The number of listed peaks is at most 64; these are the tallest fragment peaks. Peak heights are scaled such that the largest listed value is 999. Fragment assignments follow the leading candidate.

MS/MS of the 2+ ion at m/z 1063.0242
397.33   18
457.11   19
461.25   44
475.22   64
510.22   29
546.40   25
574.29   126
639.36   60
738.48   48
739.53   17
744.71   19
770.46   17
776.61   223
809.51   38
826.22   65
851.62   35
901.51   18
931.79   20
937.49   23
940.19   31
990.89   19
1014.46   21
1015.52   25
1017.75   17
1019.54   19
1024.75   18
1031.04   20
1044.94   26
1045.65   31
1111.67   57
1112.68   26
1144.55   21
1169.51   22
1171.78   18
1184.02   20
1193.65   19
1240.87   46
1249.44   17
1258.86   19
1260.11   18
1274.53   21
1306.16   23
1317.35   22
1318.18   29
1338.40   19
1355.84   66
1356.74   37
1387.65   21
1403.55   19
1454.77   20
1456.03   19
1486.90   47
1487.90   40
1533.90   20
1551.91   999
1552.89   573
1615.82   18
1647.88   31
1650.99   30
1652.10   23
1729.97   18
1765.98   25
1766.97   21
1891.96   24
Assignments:
m/z 397.33: y3
m/z 475.22: b4
m/z 510.22: y4
m/z 546.40: a5
m/z 574.29: b5
m/z 639.36: y5
m/z 738.48: y6
m/z 739.53: y6+i
m/z 776.61: y13^2
m/z 826.22: y14^2
m/z 851.62: y7
m/z 940.19: y16^2
m/z 1014.46: b9
m/z 1111.67: y9
m/z 1112.68: y9+i
m/z 1240.87: y10
m/z 1274.53: b11
m/z 1355.84: y11
m/z 1356.74: y11+i
m/z 1387.65: b12
m/z 1486.90: b13
m/z 1487.90: b13+i
m/z 1533.90: y13-18
m/z 1551.91: y13
m/z 1552.89: y13+i
m/z 1615.82: b14
m/z 1650.99: y14
m/z 1652.10: y14+i
m/z 1765.98: y15
m/z 1766.97: y15+i
m/z 1891.96: b16
Peptide: DMIDVPVDEM[+15.9949]LIVELYSK
Assignment confidence: 0.99
PTMs: oxidation on M10; Calculated mass: 2124.0370 Da; Precursor error: -1.5 ppm; Matched intensity: 80%; Cleavages seen: 13 of 17; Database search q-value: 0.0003; From protein: Small ribosomal subunit protein uS4 (rpsD, A0A1M5ZSR2); Location: 180-197; Neutral mass: 2124.034 Da; Order not shown by the fragments: D1-M2, P6-V7, M10-L11, S17-K18

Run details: The sample was digested using trypsin. Precursor fragmentation: CID. MS2 resolution: low (0.5 m/z tolerance).